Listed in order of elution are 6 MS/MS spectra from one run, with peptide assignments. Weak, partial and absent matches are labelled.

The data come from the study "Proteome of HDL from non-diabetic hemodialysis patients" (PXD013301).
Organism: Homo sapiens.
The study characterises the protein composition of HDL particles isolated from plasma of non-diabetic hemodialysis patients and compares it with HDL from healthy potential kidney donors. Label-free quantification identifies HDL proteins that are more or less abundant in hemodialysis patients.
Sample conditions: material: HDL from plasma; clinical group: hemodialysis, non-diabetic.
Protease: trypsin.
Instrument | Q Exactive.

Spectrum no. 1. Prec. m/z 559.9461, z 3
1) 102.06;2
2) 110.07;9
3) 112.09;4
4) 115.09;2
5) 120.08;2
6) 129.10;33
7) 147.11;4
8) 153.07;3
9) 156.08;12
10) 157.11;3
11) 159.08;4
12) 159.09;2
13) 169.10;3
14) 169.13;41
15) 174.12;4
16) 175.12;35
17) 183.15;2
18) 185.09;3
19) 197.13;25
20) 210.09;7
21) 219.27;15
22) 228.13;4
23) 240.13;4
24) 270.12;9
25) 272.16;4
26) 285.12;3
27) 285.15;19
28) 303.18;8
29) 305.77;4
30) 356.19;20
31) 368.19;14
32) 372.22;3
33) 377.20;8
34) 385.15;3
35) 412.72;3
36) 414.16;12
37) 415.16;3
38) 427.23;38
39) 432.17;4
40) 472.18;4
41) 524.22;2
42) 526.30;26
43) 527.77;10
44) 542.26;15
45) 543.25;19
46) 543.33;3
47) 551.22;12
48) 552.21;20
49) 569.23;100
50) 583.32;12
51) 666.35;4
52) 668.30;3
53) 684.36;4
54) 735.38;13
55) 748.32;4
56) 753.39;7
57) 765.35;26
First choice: (+57.02)-VQAAVGTSAAPVPSDNH, probability 75%
Peak labels:
156.08: y1
270.12: y2
385.15: y3
472.18: y4
569.23: y5
285.12: y5^2
668.30: y6
765.35: y7
285.15: b2
356.19: b3
427.23: b4
526.30: b5
583.32: b6
684.36: b7
551.22: y5-H2O
552.21: y5-NH3
748.32: y7-NH3
666.35: b7-H2O
753.39: b8-H2O
129.10: a1
159.08: int GT
169.10: int AP
169.13: int PV-CO
185.09: int PS
197.13: int PV
228.13: int AVG
240.13: int AAP
414.16: int PSDN
110.07: imm. H

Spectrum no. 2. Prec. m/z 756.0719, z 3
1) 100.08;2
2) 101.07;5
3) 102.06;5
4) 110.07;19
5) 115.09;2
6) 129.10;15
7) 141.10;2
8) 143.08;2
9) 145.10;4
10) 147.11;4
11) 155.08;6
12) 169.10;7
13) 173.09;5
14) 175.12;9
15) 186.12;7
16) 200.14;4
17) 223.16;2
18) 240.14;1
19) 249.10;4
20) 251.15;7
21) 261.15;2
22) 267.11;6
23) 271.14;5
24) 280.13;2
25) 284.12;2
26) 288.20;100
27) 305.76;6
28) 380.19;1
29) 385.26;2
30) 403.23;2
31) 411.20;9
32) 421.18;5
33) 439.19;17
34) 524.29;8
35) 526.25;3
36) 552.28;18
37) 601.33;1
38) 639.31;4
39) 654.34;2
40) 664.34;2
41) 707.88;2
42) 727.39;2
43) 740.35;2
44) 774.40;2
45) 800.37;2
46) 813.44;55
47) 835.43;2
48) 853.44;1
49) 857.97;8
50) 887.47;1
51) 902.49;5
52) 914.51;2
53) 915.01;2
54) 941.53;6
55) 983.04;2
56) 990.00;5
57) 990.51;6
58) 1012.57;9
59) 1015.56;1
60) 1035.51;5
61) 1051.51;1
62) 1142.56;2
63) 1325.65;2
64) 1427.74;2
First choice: ATEHLSTLSEK(+57.02)AKPALEDLR, probability 60%; ATEHLSTLSE(+57.02)KAKPALEDLR, probability 15%
Peak labels for the leading candidate:
175.12: y1
288.20: y2
403.23: y3
813.44: y7
941.53: y8
1012.57: y9
857.97: y15^2
914.51: y16^2
983.04: y17^2
173.09: b2
439.19: b4
552.28: b5
639.31: b6
740.35: b7
853.44: b8
727.39: b13^2
990.00: b18^2
155.08: b2-H2O
284.12: b3-H2O
421.18: b4-H2O
835.43: b8-H2O
1051.51: b10-H2O
526.25: b10-H2O^2
654.34: b12-H2O^2
145.10: a2
411.20: a4
141.10: int PA-CO
169.10: int PA
200.14: int AK
223.16: int HL-CO
249.10: int EH-H2O
251.15: int HL
267.11: int EH
380.19: int EHL
385.26: int K(+57.02)AK
102.06: imm. E
110.07: imm. H
915.01: y16^2 iso1
990.51: b18^2 iso1

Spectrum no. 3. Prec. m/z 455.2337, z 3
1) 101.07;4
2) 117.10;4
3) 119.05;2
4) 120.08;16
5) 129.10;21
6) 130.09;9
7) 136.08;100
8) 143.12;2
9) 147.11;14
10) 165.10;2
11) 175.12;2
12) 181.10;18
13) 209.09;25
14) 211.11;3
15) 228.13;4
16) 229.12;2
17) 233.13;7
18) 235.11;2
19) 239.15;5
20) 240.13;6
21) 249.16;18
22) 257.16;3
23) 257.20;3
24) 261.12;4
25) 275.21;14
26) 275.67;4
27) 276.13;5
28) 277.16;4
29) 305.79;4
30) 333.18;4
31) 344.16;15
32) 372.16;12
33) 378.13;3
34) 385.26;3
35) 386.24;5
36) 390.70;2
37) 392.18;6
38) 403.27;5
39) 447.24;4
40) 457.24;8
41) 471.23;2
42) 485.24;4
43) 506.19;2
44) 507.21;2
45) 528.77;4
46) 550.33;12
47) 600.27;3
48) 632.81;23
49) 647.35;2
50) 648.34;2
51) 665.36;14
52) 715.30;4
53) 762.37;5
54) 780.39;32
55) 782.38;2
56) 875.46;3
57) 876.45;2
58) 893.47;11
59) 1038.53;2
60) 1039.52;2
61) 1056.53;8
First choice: VQ(-17.03)PYLDDFQKK, probability 55%
Peak labels:
147.11: y1
275.21: y2
403.27: y3
550.33: y4
275.67: y4^2
665.36: y5
333.18: y5^2
780.39: y6
390.70: y6^2
893.47: y7
447.24: y7^2
1056.53: y8
528.77: y8^2
632.81: y10^2
211.11: b2
471.23: b4
129.10: y1-H2O
130.09: y1-NH3
257.20: y2-H2O
385.26: y3-H2O
386.24: y3-NH3
647.35: y5-H2O
762.37: y6-H2O
875.46: y7-H2O
876.45: y7-NH3
1038.53: y8-H2O
181.10: int Q(-17.03)P-CO
209.09: int Q(-17.03)P
229.12: int LD
233.13: int PY-CO
249.16: int YL-CO
257.16: int QK
261.12: int PY
276.13: int FQ
277.16: int YL
372.16: int Q(-17.03)PY
378.13: int DDF
392.18: int YLD
485.24: int Q(-17.03)PYL
506.19: int DDFQ
507.21: int YLDD
101.07: imm. Q
120.08: imm. F
136.08: imm. Y

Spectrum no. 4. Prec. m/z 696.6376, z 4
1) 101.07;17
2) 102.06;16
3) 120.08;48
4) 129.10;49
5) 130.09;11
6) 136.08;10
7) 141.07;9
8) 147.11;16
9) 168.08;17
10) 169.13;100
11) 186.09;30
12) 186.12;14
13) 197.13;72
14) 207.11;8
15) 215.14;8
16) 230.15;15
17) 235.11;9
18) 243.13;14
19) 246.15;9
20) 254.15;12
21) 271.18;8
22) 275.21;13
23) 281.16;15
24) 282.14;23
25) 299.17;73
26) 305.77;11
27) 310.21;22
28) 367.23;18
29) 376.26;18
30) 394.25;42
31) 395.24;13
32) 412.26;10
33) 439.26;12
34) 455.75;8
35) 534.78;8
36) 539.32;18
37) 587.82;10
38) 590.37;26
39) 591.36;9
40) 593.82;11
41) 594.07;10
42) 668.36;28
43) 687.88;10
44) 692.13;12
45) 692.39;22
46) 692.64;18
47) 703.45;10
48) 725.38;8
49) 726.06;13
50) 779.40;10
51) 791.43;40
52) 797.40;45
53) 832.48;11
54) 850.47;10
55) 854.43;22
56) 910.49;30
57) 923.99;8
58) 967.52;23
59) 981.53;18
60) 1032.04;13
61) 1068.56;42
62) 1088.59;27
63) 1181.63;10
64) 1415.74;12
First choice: QGLLPVLESFK(+57.02)VSFLSALEEYTKK, probability 70%
Peak labels:
147.11: y1
275.21: y2
376.26: y3
539.32: y4
668.36: y5
797.40: y6
910.49: y7
455.75: y7^2
981.53: y8
1068.56: y9
534.78: y9^2
1181.63: y10
1415.74: y12
850.47: y14^2
923.99: y15^2
967.52: y16^2
1032.04: y17^2
1088.59: y18^2
726.06: y18^3
791.43: y20^3
186.09: b2
299.17: b3
412.26: b4
129.10: y1-H2O
130.09: y1-NH3
779.40: y6-H2O
168.08: b2-H2O
281.16: b3-H2O
282.14: b3-NH3
394.25: b4-H2O
590.37: b6-H2O
591.36: b6-NH3
703.45: b7-H2O
101.07: a1
271.18: a3
692.13: precursor-H2O^4
169.13: int PV-CO
197.13: int PV
207.11: int SF-CO
215.14: int LE-CO
230.15: int TK
235.11: int SF
243.13: int LE
310.21: int LPV
439.26: int PVLE
102.06: imm. E
120.08: imm. F
136.08: imm. Y
692.39: precursor-H2O^4 iso1
692.64: precursor-H2O^4 iso2

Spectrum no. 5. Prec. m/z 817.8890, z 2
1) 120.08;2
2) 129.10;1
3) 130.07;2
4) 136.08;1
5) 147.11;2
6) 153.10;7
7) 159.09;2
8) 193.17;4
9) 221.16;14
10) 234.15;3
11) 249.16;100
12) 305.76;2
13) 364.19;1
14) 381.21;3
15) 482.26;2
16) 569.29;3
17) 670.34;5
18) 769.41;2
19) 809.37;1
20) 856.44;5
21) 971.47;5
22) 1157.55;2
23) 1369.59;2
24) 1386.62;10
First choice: no peptide assigned

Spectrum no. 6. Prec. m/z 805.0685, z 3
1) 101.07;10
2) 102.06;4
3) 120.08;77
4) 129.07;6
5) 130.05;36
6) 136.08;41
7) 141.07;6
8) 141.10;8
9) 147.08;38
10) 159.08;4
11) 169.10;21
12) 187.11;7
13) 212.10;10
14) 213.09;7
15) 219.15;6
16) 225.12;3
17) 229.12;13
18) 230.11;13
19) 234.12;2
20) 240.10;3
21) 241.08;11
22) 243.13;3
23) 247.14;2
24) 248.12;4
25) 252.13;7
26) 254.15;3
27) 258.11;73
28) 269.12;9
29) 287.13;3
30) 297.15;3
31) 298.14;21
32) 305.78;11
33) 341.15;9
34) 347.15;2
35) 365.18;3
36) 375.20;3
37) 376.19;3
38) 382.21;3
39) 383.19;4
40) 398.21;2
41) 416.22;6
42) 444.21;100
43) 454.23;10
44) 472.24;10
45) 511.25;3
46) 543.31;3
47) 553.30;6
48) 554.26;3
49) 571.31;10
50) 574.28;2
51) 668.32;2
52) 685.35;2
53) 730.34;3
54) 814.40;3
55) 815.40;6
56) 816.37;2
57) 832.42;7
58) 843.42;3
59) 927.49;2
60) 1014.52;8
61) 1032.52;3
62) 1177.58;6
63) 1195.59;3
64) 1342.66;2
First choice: AGTELVNFLSYFVELGTQPAT(+27.99)Q, probability 65%; AGTELVNFLSYFVELGT(+27.99)QPATQ, probability 15%
Peak labels for the leading candidate:
147.08: y1
347.15: y3
444.21: y4
730.34: y7
843.42: y8
129.07: b2
230.11: b3
472.24: b5
571.31: b6
685.35: b7
832.42: b8
1032.52: b10
1195.59: b11
1342.66: b12
130.05: y1-NH3
258.11: y2-H2O
554.26: y5-H2O
212.10: b3-H2O
341.15: b4-H2O
454.23: b5-H2O
553.30: b6-H2O
668.32: b7-NH3
814.40: b8-H2O
815.40: b8-NH3
927.49: b9-H2O
1014.52: b10-H2O
1177.58: b11-H2O
101.07: a2
543.31: a6
141.07: int GT-H2O
141.10: int PA-CO
159.08: int GT
169.10: int PA
219.15: int FV-CO
225.12: int EL-H2O
229.12: int VE
243.13: int EL
247.14: int FV
269.12: int GTQ-H2O
287.13: int GTQ
297.15: int QPA
298.14: int PAT(+27.99)
375.20: int NFL
376.19: int FVE
398.21: int TQPA
511.25: int FLSY
102.06: imm. E
120.08: imm. F
136.08: imm. Y